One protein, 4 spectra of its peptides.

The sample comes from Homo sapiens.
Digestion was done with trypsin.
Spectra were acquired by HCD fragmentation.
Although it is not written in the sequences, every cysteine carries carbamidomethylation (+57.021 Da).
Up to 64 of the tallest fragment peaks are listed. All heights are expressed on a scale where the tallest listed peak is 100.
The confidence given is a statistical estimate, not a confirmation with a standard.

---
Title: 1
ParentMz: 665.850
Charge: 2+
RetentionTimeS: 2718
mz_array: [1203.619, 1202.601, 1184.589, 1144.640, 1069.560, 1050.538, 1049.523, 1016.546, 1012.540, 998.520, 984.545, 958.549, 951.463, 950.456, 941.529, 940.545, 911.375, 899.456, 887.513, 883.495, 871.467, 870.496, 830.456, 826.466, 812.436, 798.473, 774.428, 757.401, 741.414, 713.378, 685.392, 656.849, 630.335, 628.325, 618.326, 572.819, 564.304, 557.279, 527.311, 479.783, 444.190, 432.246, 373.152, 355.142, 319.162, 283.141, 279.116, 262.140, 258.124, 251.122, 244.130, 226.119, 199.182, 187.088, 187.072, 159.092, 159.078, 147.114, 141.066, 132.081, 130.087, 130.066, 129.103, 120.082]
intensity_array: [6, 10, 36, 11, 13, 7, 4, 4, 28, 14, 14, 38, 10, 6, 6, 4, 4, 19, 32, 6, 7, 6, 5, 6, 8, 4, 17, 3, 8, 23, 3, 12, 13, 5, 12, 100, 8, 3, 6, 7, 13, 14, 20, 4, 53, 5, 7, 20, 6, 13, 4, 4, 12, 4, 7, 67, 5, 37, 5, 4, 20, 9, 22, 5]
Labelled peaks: y_1 = 147.114; y_2 = 262.140; y_3 = 319.162; y_4 = 432.246; y_5 = 618.326; y_6 = 774.428; y_7 = 887.513; y_8 = 958.549; y_8(2+) = 479.783; y_9 = 1144.640; y_9(2+) = 572.819; y_10(2+) = 630.335; b_2 = 187.072; b_3 = 373.152; b_4 = 444.190; b_5 = 557.279; b_6 = 713.378; b_7 = 899.456; b_8 = 1012.540; b_9 = 1069.560; b_10 = 1184.589; y_1-H2O = 129.103; y_1-NH3 = 130.087; y_2-H2O = 244.130; y_6-NH3 = 757.401; y_8-H2O = 940.545; y_8-NH3 = 941.529; y_9-NH3(2+) = 564.304; b_3-H2O = 355.142; a_2 = 159.078; a_8 = 984.545; p-H2O(2+) = 656.849; internal WA = 258.124; internal WALR = 527.311; immonium W = 159.092
Possible peptides:
* ADWALRWIGDK - confident

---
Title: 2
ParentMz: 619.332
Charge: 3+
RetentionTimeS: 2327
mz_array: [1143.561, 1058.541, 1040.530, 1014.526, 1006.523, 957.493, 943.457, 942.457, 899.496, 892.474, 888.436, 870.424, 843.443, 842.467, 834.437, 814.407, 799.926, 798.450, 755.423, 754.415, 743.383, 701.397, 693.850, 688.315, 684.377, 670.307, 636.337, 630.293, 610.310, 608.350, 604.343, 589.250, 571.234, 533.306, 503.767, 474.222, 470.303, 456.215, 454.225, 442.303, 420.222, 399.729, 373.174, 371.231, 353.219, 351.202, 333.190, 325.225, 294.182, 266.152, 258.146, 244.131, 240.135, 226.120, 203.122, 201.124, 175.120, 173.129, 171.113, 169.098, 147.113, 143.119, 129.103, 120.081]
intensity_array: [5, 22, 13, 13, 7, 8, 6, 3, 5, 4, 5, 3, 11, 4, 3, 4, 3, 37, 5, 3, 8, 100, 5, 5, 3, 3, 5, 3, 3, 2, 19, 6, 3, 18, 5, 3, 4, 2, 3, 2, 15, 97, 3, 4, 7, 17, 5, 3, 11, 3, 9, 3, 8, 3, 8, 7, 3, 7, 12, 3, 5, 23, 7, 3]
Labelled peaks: y_1 = 175.120; y_3 = 333.190; y_4 = 420.222; y_5 = 533.306; y_6 = 604.343; y_7 = 701.397; y_7(2+) = 351.202; y_8 = 798.450; y_8(2+) = 399.729; y_9 = 899.496; y_10 = 1014.526; y_11 = 1143.561; y_12(2+) = 636.337; y_13(2+) = 693.850; y_14(2+) = 743.383; y_15(2+) = 799.926; y_16(2+) = 843.443; b_2 = 171.113; b_3 = 258.146; b_4 = 371.231; b_5 = 470.303; b_8 = 842.467; b_9 = 957.493; b_10 = 1058.541; y_7-NH3 = 684.377; y_16-H2O(2+) = 834.437; b_3-H2O = 240.135; b_4-H2O = 353.219; b_10-H2O = 1040.530; a_2 = 143.119; a_5 = 442.303; internal PA = 169.098; internal LS-CO = 173.129; internal LS = 201.124; internal DK = 244.131; internal PPA = 266.152; internal DKE = 373.174; internal KEN(+0.98)T = 474.222
Possible peptides:
* GLSLVDKEN(+0.98)TPPALSGTR - confident

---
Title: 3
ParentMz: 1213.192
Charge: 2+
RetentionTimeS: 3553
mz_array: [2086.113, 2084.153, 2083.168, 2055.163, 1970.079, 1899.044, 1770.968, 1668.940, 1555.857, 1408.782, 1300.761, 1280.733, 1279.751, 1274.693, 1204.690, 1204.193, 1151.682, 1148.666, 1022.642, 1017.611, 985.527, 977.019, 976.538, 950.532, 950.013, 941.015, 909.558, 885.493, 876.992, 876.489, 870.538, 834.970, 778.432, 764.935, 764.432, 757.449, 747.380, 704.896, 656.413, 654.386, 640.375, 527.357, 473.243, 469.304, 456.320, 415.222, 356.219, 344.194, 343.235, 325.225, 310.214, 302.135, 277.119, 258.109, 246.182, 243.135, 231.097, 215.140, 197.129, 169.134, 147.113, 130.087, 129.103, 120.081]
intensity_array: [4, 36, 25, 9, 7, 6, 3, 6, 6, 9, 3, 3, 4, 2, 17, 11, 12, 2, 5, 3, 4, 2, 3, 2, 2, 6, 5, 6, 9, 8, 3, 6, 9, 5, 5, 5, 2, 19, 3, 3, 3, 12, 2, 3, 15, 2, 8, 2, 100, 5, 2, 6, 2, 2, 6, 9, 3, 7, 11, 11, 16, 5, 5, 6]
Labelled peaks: y_1 = 147.113; y_2 = 246.182; y_3 = 343.235; y_4 = 456.320; y_5 = 527.357; y_7 = 757.449; y_8 = 870.538; y_9 = 1017.611; y_11 = 1274.693; y_20(2+) = 1148.666; b_2 = 243.135; b_3 = 356.219; b_4 = 469.304; b_6 = 654.386; b_8 = 909.558; b_9 = 1022.642; b_10 = 1151.682; b_11 = 1279.751; b_11(2+) = 640.375; b_12 = 1408.782; b_12(2+) = 704.896; b_13 = 1555.857; b_13(2+) = 778.432; b_14 = 1668.940; b_14(2+) = 834.970; b_15(2+) = 885.493; b_16 = 1899.044; b_16(2+) = 950.013; b_17 = 1970.079; b_18 = 2083.168; y_1-H2O = 129.103; y_1-NH3 = 130.087; y_3-H2O = 325.225; b_15-H2O(2+) = 876.489; b_15-NH3(2+) = 876.992; b_16-H2O(2+) = 941.015; b_17-H2O(2+) = 976.538; b_17-NH3(2+) = 977.019; a_2 = 215.140; a_18 = 2055.163; p-H2O(2+) = 1204.193; p-NH3(2+) = 1204.690; internal PV-CO = 169.134; internal PV = 197.129; internal TE = 231.097; internal EQ = 258.109; internal EF = 277.119; internal TEA = 302.135; internal LPV = 310.214; internal LTEA = 415.222; immonium F = 120.081
Possible peptides:
* EIIINAVRIEQEFLTEALPVK - confident

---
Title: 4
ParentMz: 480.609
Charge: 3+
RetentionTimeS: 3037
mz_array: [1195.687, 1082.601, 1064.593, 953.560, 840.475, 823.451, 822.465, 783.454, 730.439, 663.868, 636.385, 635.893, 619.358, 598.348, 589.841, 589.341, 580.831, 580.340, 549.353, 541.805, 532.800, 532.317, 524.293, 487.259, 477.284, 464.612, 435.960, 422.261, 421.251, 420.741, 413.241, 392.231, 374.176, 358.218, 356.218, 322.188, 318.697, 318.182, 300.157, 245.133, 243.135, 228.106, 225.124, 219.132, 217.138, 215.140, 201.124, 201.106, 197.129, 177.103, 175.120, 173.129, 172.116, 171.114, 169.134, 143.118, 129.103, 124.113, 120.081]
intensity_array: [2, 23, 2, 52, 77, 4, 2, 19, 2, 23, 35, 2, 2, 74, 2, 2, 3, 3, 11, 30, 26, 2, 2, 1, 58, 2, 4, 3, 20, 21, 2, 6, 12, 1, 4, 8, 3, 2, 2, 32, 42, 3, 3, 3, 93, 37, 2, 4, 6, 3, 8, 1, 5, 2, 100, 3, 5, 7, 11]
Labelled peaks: y_1 = 175.120; y_2 = 322.188; y_4 = 549.353; y_5 = 636.385; y_5(2+) = 318.697; y_6 = 783.454; y_6(2+) = 392.231; y_7 = 840.475; y_7(2+) = 420.741; y_8 = 953.560; y_8(2+) = 477.284; y_9 = 1082.601; y_9(2+) = 541.805; y_10 = 1195.687; y_10(2+) = 598.348; y_11(2+) = 663.868; b_2 = 245.133; b_3 = 358.218; b_4 = 487.259; y_5-NH3 = 619.358; y_7-H2O = 822.465; y_7-NH3 = 823.451; y_9-H2O = 1064.593; y_9-H2O(2+) = 532.800; y_10-H2O(2+) = 589.341; a_2 = 217.138; internal LG-CO = 143.118; internal LG = 171.114; internal LE-CO = 215.140; internal LE-H2O = 225.124; internal LE = 243.135; internal ELG = 300.157; internal LGF = 318.182; internal LEL = 356.218; internal MLE = 374.176; internal LELG = 413.241; immonium F = 120.081; y_10-H2O(2+) iso1 = 589.841
Possible peptides:
* LMLELGFSKVFR - confident

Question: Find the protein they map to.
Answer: Ribonucleoside-diphosphate reductase subunit M2 (RRM2, P31350).

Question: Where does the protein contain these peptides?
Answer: GLSLVDKENTPPALSGTR (24-41), ADWALRWIGDK (207-217), EIIINAVRIEQEFLTEALPVK (291-311), LMLELGFSKVFR (331-342).

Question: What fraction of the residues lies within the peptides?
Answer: 62 of 389 residues covered (16%).